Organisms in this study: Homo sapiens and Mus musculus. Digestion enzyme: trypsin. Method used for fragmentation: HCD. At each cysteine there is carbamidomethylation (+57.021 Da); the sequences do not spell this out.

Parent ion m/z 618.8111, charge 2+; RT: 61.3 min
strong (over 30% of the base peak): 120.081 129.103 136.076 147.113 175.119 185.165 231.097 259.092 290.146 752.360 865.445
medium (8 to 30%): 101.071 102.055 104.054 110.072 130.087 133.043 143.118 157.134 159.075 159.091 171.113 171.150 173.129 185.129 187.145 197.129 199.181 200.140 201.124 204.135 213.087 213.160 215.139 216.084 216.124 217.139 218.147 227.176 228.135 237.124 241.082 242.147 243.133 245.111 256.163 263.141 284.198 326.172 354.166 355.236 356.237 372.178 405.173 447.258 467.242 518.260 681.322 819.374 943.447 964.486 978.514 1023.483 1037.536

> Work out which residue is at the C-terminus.
Arginine [R].

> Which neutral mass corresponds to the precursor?
The calculation (m/z − 1.00728) × 2 returns 1235.608 Da.

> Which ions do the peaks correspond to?
175.119	y1 +R
290.146	y2 +D
405.173	y3 +N[+0.9840]
518.260	y4 +L
681.322	y5 +Y
752.360	y6 +A
865.445	y7 +I
259.092	b2 +EE
372.178	b3 +I
241.082	b2-18
354.166	b3-18
102.055	a1
231.097	a2
157.134	int(IA-28)
185.129	int(IA)
199.181	int(II-28)
215.139	int(EI-28)
227.176	int(II)
243.133	int(EI)
136.076	Y immonium

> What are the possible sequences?
EEIIAYLN[+0.9840]DR
Probability correct: 99%
Other candidates: none close

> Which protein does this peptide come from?
Pancreatic secretory granule membrane major glycoprotein GP2 (Gp2, Q9D733, Mus musculus), residues 244 to 253.

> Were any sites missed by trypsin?
Count: 0.

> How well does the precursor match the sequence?
Calculated m/z 618.8090 implies an error of +3.4 ppm.